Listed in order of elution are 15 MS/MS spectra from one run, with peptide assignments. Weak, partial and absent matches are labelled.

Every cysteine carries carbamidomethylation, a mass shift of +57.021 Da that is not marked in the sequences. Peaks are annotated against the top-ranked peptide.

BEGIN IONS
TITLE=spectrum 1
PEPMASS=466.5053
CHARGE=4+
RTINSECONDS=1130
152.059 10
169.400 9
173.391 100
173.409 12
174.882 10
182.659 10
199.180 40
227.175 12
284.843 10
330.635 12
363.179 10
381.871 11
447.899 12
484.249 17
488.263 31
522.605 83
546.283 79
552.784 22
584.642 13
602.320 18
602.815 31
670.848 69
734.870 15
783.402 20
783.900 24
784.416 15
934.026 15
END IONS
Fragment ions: 488.26: y8^2, 552.78: y9^2 +E, 602.32: y10^2 +V, 670.85: y11^2 +H, 734.87: y12^2 +Q, 783.40: y13^2 +P, 522.61: y13^3, 546.28: y14^3 +A, 227.18: b2 +LL, 199.18: a2, 363.18: internal PQH, 783.90: y13^2 iso1
Match: LLAPQHVEPSRPPHER, 90%
Modified residues: none; Monoisotopic mass: 1861.9911 Da; Intensity explained: 60%; Species: Ferrimicrobium acidiphilum

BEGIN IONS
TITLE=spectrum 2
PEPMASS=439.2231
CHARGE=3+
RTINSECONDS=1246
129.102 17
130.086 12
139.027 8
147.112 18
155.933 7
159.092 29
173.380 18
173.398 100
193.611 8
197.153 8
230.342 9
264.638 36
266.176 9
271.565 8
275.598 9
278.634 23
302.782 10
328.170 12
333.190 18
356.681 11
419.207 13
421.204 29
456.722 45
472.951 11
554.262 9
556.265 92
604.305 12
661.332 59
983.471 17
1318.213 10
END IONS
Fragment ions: 147.11: y1 +K, 333.19: y2 +W, 604.31: y5 +EAA, 661.33: y6 +G, 419.21: b3 +FRD, 556.27: b4 +H, 278.63: b4^2, 328.17: b5^2 +V, 356.68: b6^2 +G, 421.20: b7^2 +E, 456.72: b8^2 +A, 983.47: b9 +A, 129.10: y1-H2O, 130.09: y1-NH3, 159.09: immonium W
Match: FRDHVGEAAWK, 99%
Modified residues: none; Monoisotopic mass: 1314.6469 Da; Intensity explained: 61%; Species: Ferrimicrobium acidiphilum

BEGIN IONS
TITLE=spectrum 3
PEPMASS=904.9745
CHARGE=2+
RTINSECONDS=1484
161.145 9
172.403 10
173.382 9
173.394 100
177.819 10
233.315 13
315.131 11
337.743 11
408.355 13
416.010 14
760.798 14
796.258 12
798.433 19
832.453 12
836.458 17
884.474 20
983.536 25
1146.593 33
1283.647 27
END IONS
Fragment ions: 884.47: y9, 983.54: y10 +V, 1146.59: y11 +Y, 1283.65: y12 +H, 798.43: y15^2 +AQL
Match: VNAQLHYVGGAPEVAQR, 90%
Modified residues: none; Monoisotopic mass: 1807.9329 Da; Intensity explained: 33%; Species: Ferrimicrobium acidiphilum

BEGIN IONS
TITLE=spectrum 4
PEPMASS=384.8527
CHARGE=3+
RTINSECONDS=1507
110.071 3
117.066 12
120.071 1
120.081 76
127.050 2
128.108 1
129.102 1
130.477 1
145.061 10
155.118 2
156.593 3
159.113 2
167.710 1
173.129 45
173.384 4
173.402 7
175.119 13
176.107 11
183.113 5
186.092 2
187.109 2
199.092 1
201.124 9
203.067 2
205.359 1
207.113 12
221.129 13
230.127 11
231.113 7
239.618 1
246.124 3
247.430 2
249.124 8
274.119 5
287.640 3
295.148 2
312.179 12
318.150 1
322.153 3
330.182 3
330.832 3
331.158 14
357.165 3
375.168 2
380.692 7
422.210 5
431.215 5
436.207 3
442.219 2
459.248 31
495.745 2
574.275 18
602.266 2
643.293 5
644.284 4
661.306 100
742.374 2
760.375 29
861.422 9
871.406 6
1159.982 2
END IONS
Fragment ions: 175.12: y1 +R, 312.18: y2 +H, 156.59: y2^2, 459.25: y3 +F, 230.13: y3^2, 574.28: y4 +D, 287.64: y4^2, 661.31: y5 +S, 331.16: y5^2, 760.38: y6 +V, 380.69: y6^2, 861.42: y7 +T, 431.22: y7^2, 145.06: b2 +GS, 442.22: y3-NH3, 643.29: y5-H2O, 644.28: y5-NH3, 322.15: y5-H2O^2, 422.21: y7-H2O^2, 495.75: y8-H2O^2, 127.05: b2-H2O, 274.12: b3-H2O, 375.17: b4-H2O, 117.07: a2, 159.11: internal VS-CO, 173.13: internal TV-CO, 183.11: internal TV-H2O, 187.11: internal VS, 201.12: internal TV, 203.07: internal SD, 221.13: internal FT-CO, 231.11: internal FT-H2O, 249.12: internal FT, 110.07: immonium H, 120.08: immonium F
Match: GSFTVSDFHR, 99%
Modified residues: none; Monoisotopic mass: 1151.5360 Da; Intensity explained: 86%; Species: Ferrimicrobium acidiphilum

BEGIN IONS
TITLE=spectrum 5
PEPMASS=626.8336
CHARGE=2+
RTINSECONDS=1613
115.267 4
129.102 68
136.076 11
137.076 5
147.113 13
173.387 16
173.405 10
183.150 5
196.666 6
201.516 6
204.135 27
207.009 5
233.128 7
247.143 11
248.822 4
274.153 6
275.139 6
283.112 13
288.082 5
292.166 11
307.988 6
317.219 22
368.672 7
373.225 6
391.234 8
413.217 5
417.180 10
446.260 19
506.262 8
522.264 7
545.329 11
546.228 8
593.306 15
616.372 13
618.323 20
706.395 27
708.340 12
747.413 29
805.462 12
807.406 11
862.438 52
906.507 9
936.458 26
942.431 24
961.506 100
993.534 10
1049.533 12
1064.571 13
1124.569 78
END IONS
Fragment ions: 147.11: y1 +K, 204.14: y2 +G, 317.22: y3 +L, 446.26: y4 +E, 545.33: y5 +V, 616.37: y6 +A, 747.41: y7 +M, 862.44: y8 +D, 961.51: y9 +V, 1124.57: y10 +Y, 292.17: b2 +KY, 391.23: b3 +V, 506.26: b4 +D, 708.34: b6 +MA, 807.41: b7 +V, 936.46: b8 +E, 1049.53: b9 +L, 129.10: y1-H2O, 274.15: b2-H2O, 275.14: b2-NH3, 373.23: b3-H2O, 618.32: p-NH3^2, 417.18: internal VDMA, 136.08: immonium Y
Match: KYVDMAVELGK, 99%
Modified residues: none; Monoisotopic mass: 1251.6533 Da; Intensity explained: 71%; Species: Ferrimicrobium acidiphilum

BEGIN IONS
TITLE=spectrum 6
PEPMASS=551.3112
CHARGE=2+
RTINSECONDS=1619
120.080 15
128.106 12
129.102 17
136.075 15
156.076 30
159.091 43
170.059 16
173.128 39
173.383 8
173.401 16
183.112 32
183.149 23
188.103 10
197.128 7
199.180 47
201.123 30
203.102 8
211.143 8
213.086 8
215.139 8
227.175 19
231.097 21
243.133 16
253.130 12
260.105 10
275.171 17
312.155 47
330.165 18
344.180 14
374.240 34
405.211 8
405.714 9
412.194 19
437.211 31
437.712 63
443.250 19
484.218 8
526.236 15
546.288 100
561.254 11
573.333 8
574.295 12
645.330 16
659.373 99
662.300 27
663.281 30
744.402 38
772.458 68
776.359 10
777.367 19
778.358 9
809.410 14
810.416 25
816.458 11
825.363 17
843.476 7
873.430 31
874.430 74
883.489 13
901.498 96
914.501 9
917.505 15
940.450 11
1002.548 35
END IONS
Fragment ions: 275.17: y3 +GAK, 374.24: y4 +V, 546.29: y6 +GD, 659.37: y7 +I, 772.46: y8 +L, 901.50: y9 +E, 1002.55: y10 +T, 201.12: b2 +VT, 330.17: b3 +E, 443.25: b4 +L, 129.10: y1-H2O, 883.49: y9-H2O, 183.11: b2-H2O, 312.16: b3-H2O, 173.13: a2, 199.18: internal LI-CO, 203.10: internal TE-CO, 213.09: internal TE-H2O, 215.14: internal EL-CO, 227.18: internal LI, 231.10: internal TE, 243.13: internal EL, 344.18: internal TEL
Match: VTELIGDVGAK, 99%
Modified residues: none; Monoisotopic mass: 1100.6077 Da; Intensity explained: 51%; Species: Ferrimicrobium acidiphilum

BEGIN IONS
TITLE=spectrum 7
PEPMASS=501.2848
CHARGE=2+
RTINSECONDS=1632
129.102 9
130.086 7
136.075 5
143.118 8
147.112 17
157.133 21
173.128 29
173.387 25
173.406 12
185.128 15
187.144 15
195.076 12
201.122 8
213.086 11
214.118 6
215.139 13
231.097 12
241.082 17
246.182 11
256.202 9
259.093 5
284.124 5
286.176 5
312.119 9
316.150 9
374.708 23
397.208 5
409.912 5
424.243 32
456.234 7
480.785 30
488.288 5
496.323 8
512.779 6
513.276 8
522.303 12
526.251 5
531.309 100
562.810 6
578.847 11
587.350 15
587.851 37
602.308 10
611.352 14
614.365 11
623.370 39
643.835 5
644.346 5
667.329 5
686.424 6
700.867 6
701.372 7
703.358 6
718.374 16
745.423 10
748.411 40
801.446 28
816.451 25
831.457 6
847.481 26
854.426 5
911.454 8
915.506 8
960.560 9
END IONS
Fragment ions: 147.11: y1 +K, 587.35: y5, 686.42: y6 +V, 801.45: y7 +D, 201.12: b2 +SL, 316.15: b3 +D, 129.10: y1-H2O, 130.09: y1-NH3, 397.21: b4-H2O, 173.13: a2
Match: SLDVVNLNK, 90%
Modified residues: none; Monoisotopic mass: 1000.5553 Da; Intensity explained: 15%; Species: Ferrimicrobium acidiphilum

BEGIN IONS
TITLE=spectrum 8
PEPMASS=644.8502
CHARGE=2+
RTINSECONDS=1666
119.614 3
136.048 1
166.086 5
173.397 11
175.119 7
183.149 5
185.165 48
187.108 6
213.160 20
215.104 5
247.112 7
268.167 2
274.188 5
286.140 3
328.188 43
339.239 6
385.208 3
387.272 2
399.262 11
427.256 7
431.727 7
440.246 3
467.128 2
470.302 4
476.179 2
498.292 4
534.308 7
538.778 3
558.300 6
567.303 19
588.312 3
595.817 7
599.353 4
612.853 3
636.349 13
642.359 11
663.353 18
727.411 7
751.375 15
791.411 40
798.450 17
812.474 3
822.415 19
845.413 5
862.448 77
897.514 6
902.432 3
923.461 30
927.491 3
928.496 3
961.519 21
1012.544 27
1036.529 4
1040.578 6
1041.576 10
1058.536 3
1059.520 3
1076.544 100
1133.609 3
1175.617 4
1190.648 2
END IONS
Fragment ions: 175.12: y1 +R, 274.19: y2 +V, 387.27: y3 +I, 534.31: y4 +M(ox), 663.35: y5 +E, 791.41: y6 +Q, 862.45: y7 +A, 431.73: y7^2, 961.52: y8 +V, 1076.54: y9 +D, 538.78: y9^2, 1175.62: y10 +V, 588.31: y10^2, 213.16: b2 +LV, 328.19: b3 +D, 427.26: b4 +V, 498.29: b5 +A, 902.43: b8 +QEM(ox), 599.35: y5-CH4SO, 727.41: y6-CH4SO, 798.45: y7-CH4SO, 845.41: y7-NH3, 897.51: y8-CH4SO, 1012.54: y9-CH4SO, 1058.54: y9-H2O, 1059.52: y9-NH3, 185.17: a2, 399.26: a4, 470.30: a5, 612.85: p-CH4SO^2, 187.11: internal VD-CO, 215.10: internal VD, 286.14: internal DVA, 385.21: internal VDVA, 476.18: internal AQEM(ox)
Match: LVDVAQEM(ox)IVR, 99%
Modified residues: oxidation on M8; Monoisotopic mass: 1287.6857 Da; Intensity explained: 72%; Species: Ferrimicrobium acidiphilum

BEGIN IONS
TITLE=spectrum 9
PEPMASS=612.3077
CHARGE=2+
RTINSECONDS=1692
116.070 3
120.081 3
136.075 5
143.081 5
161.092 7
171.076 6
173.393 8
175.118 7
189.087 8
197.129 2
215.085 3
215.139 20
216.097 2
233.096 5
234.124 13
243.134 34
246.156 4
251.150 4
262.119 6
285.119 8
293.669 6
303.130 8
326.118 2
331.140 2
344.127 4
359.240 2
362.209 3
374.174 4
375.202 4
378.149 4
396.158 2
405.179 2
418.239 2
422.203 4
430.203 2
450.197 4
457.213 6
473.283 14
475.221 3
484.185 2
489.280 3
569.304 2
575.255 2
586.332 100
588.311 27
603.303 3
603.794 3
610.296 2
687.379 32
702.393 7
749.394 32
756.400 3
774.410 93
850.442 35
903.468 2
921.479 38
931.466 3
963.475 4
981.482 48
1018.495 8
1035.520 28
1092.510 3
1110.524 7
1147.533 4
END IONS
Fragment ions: 175.12: y1 +R, 418.24: y4 +SVG, 489.28: y5 +A, 586.33: y6 +P, 293.67: y6^2, 749.39: y7 +Y, 375.20: y7^2, 850.44: y8 +T, 981.48: y9 +M, 1110.52: y10 +E, 243.13: b2 +LE, 374.17: b3 +M, 475.22: b4 +T, 569.30: y6-NH3, 963.48: y9-H2O, 1092.51: y10-H2O, 457.21: b4-H2O, 215.14: a2, 603.30: p-H2O^2, 603.79: p-NH3^2, 215.09: internal MT-H2O, 233.10: internal MT, 378.15: internal MTY-H2O, 396.16: internal MTY, 136.08: immonium Y
Match: LEMTYPASVGR, 99%
Modified residues: none; Monoisotopic mass: 1222.6016 Da; Intensity explained: 47%; Species: Ferrimicrobium acidiphilum

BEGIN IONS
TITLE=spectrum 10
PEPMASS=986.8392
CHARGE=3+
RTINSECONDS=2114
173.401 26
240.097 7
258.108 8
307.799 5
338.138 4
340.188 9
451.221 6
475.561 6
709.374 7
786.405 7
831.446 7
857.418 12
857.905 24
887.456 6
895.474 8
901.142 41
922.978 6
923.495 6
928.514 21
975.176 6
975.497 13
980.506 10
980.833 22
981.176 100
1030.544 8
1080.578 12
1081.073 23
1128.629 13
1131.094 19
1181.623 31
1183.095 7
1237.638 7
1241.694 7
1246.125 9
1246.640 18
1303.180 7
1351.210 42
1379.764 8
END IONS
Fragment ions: 831.45: y7, 928.51: y8 +P, 1128.63: y10 +TV, 1241.69: y11 +I, 980.51: y17^2, 1080.58: y19^2 +TV, 1131.09: y20^2 +T, 1181.62: y21^2 +T, 1246.13: y22^2 +E, 1351.21: y24^2 +PL, 901.14: y24^3, 258.11: b2 +QE, 1237.64: y22-NH3^2, 240.10: b2-H2O, 338.14: b3-NH3, 451.22: b4-NH3, 980.83: p-H2O^3, 981.18: p-NH3^3, 340.19: internal EPL, 1081.07: y19^2 iso1
Match: QEPLETTTVDIDTHHITVPTEAEILR, 90%
Modified residues: none; Monoisotopic mass: 2957.4982 Da; Intensity explained: 69%; Species: Ferrimicrobium acidiphilum

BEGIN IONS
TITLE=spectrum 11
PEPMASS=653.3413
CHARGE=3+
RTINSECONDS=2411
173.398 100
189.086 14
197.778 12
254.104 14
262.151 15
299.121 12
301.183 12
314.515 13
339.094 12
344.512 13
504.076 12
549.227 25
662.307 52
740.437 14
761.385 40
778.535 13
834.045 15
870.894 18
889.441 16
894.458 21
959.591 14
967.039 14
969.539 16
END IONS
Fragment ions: 262.15: y2 +SR, 549.23: y5 +DGD, 662.31: y6 +I, 761.39: y7 +V, 889.44: y8 +Q
Match: LEEAIALVETQVIDGDSR, 90%
Modified residues: none; Monoisotopic mass: 1957.0004 Da; Intensity explained: 30%; Species: Ferrimicrobium acidiphilum

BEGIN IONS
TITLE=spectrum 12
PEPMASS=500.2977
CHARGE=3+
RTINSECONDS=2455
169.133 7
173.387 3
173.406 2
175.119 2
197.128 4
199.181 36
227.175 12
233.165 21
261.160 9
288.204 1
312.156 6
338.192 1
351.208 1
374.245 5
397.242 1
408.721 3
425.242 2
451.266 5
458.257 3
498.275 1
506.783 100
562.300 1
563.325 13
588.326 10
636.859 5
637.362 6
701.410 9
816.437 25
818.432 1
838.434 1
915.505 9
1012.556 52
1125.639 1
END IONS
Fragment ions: 175.12: y1 +R, 288.20: y2 +L, 451.27: y3 +Y, 588.33: y4 +H, 701.41: y5 +L, 351.21: y5^2, 816.44: y6 +D, 408.72: y6^2, 915.51: y7 +V, 458.26: y7^2, 1012.56: y8 +P, 506.78: y8^2, 1125.64: y9 +L, 563.33: y9^2, 636.86: y10^2 +F, 227.18: b2 +II, 374.25: b3 +F, 199.18: a2, 169.13: internal PV-CO, 197.13: internal PV, 233.17: internal IF-CO, 261.16: internal IF, 312.16: internal PVD, 425.24: internal LPVD, 562.30: internal PVDLH, 637.36: y10^2 iso1
Match: IIFLPVDLHYLR, 99%
Modified residues: none; Monoisotopic mass: 1497.8708 Da; Intensity explained: 97%; Species: Ferrimicrobium acidiphilum

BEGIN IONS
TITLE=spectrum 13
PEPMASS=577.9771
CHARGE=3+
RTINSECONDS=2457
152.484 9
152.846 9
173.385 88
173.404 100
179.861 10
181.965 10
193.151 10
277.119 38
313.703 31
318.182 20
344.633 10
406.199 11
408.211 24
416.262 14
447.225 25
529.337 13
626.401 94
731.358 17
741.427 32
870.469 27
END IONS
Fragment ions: 416.26: y3 +LQR, 626.40: y5 +PL, 313.70: y5^2, 741.43: y6 +D, 870.47: y7 +E, 406.20: b3 +LYE, 731.36: b6-H2O
Match: LYELETLEDPLLQR, 90%
Modified residues: none; Monoisotopic mass: 1730.9091 Da; Intensity explained: 38%; Species: Ferrimicrobium acidiphilum

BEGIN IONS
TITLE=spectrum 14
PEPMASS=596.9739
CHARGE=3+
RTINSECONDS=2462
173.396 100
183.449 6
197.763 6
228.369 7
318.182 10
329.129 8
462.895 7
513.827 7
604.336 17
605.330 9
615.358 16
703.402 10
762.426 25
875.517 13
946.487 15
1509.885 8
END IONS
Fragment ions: 604.34: y5, 703.40: y6 +V, 946.49: y8 +NE
Match: LAIDDALMNEVSEIQK, 60%

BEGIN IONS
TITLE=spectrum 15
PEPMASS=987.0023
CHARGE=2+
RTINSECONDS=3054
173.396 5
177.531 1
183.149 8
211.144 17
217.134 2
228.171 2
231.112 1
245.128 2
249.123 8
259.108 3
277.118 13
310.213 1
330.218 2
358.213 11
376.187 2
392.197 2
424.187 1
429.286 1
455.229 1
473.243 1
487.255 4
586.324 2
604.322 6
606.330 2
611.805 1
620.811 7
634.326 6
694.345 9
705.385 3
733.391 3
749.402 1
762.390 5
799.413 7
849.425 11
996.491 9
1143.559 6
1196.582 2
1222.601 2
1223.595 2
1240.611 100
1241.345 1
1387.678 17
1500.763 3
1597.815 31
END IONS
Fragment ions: 604.32: y5, 762.39: y7 +GT, 849.43: y8 +S, 996.49: y9 +F, 1143.56: y10 +F, 1240.61: y11 +P, 620.81: y11^2, 1387.68: y12 +F, 694.35: y12^2, 1500.76: y13 +L, 1597.82: y14 +P, 799.41: y14^2, 277.12: b2 +EF, 376.19: b3 +V, 473.24: b4 +P, 586.32: b5 +L, 733.39: b6 +F, 1222.60: y11-H2O, 1223.60: y11-NH3, 611.81: y11-H2O^2, 259.11: b2-H2O, 455.23: b4-H2O, 249.12: a2, 183.15: internal PL-CO, 211.14: internal PL, 217.13: internal FP-CO, 245.13: internal FP, 310.21: internal VPL, 358.21: internal PLF, 392.20: internal FPF, 749.40: internal PLFPFF
Match: EFVPLFPFFSGTPNAFR, 99%
Modified residues: none; Monoisotopic mass: 1971.9883 Da; Intensity explained: 90%; Species: Ferrimicrobium acidiphilum

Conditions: Sample species: Ferrimicrobium acidiphilum DSM 19497. Conditions of this sample: run type: fraction series; strain: DSM 19497; material: cells; fraction: basic reverse phase fraction 08. Proteins were cut into peptides with trypsin. Spectra were acquired by HCD fragmentation; the instrument was Orbitrap Fusion.